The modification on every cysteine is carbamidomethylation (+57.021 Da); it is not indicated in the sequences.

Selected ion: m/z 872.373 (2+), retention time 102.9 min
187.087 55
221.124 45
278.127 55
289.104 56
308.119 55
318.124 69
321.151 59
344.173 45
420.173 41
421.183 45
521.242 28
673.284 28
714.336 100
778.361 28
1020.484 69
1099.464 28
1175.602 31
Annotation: b3 (318.124), y6 (778.361), y8 (1020.484)
Ranked matches:
- EGMVFCLEPM[+15.9949]VCQK 0.60
Observed mass: 1742.731 Da

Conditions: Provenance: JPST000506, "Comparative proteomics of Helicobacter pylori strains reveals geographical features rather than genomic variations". Sample details: organism: Helicobacter pylori. The protein sample was treated with trypsin for digestion.